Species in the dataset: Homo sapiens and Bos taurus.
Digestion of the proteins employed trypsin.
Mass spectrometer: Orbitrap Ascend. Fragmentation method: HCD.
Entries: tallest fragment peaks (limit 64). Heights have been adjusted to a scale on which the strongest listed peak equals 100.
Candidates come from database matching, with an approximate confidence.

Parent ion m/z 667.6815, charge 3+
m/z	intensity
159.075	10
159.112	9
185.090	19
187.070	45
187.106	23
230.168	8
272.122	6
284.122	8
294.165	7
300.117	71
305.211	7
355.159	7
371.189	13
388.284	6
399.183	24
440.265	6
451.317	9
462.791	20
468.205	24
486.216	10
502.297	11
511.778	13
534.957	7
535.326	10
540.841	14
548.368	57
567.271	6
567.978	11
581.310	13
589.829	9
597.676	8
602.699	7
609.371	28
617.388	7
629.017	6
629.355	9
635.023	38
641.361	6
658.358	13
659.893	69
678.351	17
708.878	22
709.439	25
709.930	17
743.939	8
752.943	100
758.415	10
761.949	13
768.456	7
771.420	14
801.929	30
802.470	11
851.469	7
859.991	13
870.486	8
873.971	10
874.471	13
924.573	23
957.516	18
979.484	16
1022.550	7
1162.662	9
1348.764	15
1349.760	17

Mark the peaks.
y1 451.317 | y2 548.368 | y6 1022.550 | y6 2+ 511.778 | y7 2+ 589.829 | y8 2+ 658.358 | y9 2+ 708.878 | y10 2+ 758.415 | y11 2+ 801.929 | y12 2+ 851.469 | y12 3+ 567.978 | b2 185.090 | b3 300.117 | b4 399.183 | b5 486.216 | b9 979.484 | y3-H3PO4 617.388 | y6-H3PO4 924.573 | y6-H3PO4 2+ 462.791 | y7-H3PO4 2+ 540.841 | y8-H3PO4 2+ 609.371 | y9-H3PO4 2+ 659.893 | y11-H3PO4 2+ 752.943 | y12-H3PO4 2+ 802.470 | y13-H3PO4 2+ 859.991 | b5-H2O 468.205 | b6-H2O 567.271 | b13-H3PO4 2+ 678.351 | a3 272.122 | a4 371.189 | p-H3PO4 3+ 635.023 | internal-AD-CO 159.075 | internal-VS-CO 159.112 | internal-AD 187.070 | internal-VS 187.106 | internal-HR 294.165 | intact tag 305.211

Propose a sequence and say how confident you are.
[+42.0106]-AADVSVTHRPPLS[+79.9663]PK[+304.2071] (firm, 99%)